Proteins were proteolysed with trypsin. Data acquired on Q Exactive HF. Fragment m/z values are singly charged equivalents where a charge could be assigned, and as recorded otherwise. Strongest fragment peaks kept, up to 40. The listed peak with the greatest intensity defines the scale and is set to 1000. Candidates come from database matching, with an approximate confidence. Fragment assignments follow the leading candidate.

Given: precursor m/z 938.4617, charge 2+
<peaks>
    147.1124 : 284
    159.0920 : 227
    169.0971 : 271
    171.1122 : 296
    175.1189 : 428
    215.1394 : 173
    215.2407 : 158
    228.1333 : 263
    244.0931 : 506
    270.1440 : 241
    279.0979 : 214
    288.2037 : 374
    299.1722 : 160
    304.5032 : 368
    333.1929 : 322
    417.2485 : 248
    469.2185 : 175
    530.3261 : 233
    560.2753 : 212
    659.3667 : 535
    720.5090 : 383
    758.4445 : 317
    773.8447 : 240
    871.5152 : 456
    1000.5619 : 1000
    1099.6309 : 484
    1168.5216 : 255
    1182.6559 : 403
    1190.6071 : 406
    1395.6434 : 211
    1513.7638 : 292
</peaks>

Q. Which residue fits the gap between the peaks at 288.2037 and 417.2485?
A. The gap is 129.0448, which matches glutamate (E), residue mass 129.0426.

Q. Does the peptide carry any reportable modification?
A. Yes. Modification entry: oxidation on M7.

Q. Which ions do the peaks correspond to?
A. 1000.5619 (y8) | 659.3667 (y5) | 244.0931 (internal QD) | 1099.6309 (y9) | 871.5152 (y7) | 175.1189 (y1) | 288.2037 (y2) | 758.4445 (y6) | 171.1122 (b2) | 1513.7638 (y13-64) | 228.1333 (internal VQ) | 417.2485 (y3) | 530.3261 (y4) | 299.1722 (b3)

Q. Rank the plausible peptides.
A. AVQDSEM[+15.9949]VELVELEIR
Certainty: fairly confident, 90%
Also possible: none found